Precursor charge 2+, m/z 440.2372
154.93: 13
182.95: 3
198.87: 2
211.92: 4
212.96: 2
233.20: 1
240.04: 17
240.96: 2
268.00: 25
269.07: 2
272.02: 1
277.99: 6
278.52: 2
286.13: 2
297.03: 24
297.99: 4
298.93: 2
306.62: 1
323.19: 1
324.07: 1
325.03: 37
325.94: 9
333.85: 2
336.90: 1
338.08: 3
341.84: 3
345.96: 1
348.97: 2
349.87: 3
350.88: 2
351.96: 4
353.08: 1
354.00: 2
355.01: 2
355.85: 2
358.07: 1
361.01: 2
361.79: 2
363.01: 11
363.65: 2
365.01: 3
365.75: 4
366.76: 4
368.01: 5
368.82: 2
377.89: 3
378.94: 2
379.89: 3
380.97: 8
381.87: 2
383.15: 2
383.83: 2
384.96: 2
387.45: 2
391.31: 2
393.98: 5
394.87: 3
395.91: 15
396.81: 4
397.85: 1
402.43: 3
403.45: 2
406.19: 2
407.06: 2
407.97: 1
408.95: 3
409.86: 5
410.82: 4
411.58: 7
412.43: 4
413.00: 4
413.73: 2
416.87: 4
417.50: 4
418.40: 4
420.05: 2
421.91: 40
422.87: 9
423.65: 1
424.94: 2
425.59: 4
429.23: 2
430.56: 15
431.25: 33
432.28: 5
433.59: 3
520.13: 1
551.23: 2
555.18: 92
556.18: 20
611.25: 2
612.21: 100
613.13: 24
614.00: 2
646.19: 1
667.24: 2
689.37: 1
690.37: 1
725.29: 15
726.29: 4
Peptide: GPIGPPGER
Confidence in the match: probable
Calculated mass: 878.4610 Da
Intensity explained: 58%
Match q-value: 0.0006
Termini: one end was not made by the enzyme
Explained peaks: 361.01 (y(3)) | 555.18 (y(5)) | 612.21 (y(6)) | 725.29 (y(7)) | 363.01 (y(7)++) | 154.93 (b(2)) | 268.00 (b(3)) | 325.03 (b(4)) | 240.04 (a(3)) | 297.03 (a(4)) | 431.25 (parent-H2O++) | 556.18 (y(5) M+1) | 613.13 (y(6) M+1) | 726.29 (y(7) M+1)

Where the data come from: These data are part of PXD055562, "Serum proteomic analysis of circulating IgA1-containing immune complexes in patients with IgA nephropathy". The analysed material came from Homo sapiens. The protein sample was treated with trypsin for digestion. Spectra from LTQ Orbitrap Velos. MS2 resolution: low (0.5 m/z tolerance).